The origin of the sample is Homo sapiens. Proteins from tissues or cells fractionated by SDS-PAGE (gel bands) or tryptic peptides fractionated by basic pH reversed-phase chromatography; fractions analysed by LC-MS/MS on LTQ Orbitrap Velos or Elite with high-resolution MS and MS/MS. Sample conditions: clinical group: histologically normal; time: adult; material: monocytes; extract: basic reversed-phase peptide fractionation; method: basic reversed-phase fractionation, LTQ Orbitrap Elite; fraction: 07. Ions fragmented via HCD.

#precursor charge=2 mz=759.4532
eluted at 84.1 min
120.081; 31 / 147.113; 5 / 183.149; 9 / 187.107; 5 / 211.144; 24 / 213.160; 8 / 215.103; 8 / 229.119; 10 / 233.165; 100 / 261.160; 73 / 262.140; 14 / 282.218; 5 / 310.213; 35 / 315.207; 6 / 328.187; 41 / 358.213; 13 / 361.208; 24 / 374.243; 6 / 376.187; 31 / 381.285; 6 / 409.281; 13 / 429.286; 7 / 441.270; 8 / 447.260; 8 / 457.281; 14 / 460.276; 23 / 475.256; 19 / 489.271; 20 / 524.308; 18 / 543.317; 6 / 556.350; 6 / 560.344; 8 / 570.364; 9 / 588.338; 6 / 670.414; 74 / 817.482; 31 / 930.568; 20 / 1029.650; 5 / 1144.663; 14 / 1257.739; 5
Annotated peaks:
147.113 → y1 +K
262.140 → y2 +D
361.208 → y3 +V
460.276 → y4 +V
670.414 → y6 +PL
817.482 → y7 +F
930.568 → y8 +L
1144.663 → y10 +DV
1257.739 → y11 +L
261.160 → b2 +LF
374.243 → b3 +L
489.271 → b4 +D
588.338 → b5 +V
233.165 → a2
560.344 → a5
183.149 → internal-PL-CO
187.107 → internal-DV-CO
211.144 → internal-PL
213.160 → internal-VL
215.103 → internal-DV
229.119 → internal-LD
310.213 → internal-PLV
328.187 → internal-LDV
358.213 → internal-LFP
376.187 → internal-FLD
409.281 → internal-PLVV
441.270 → internal-LDVL
457.281 → internal-VLFP
475.256 → internal-FLDV
524.308 → internal-PLVVD
120.081 → immonium F
Rank 1: LFLDVLFPLVVDK
Estimated probability: 0.99
Chemical formula: C76H120N14O18
Calculated mass: 1516.8905 Da
Error: +0.9 ppm
Share of listed intensity explained: 92%
Protein's organism: Homo sapiens
Order not fixed by the main ion series: L1-F2, P8-L9